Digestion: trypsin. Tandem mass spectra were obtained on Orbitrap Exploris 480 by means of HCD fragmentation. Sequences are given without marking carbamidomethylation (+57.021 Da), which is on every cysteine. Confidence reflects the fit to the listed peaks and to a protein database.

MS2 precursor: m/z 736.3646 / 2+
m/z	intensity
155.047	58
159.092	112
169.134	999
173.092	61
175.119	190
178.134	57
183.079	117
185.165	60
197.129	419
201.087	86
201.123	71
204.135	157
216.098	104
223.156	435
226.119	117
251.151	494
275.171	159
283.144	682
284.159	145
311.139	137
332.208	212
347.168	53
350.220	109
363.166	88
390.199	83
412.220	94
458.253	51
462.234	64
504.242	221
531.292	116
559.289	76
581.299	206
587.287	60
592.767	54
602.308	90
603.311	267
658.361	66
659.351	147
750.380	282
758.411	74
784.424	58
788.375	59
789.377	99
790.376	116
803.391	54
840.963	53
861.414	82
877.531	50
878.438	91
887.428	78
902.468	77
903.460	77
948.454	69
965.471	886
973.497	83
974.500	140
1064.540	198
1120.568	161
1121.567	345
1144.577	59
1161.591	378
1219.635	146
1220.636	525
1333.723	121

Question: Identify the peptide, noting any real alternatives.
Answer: FYPVSQFVNDAGK (prob. 99%)

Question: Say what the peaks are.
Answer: y2 (204.135), y3 (275.171), a2 (283.144), PVS internal (284.159), b2 (311.139), SQF internal (363.166), y4 (390.199), PVSQ internal (412.220), VSQF internal (462.234), y5 (504.242), PVSQF internal (559.289), y11^2 (581.299), y6 (603.311), PVSQFV internal (658.361), y7 (750.380), y8-17 (861.414), y8 (878.438), y9 (965.471), y10 (1064.540), y11 (1161.591)

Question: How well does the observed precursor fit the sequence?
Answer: Using the theoretical m/z of 736.3644, one obtains an error of +0.2 ppm.

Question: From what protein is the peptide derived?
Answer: Glutaredoxin domain-containing protein (A0A8R2GBD8), residues 190 to 202.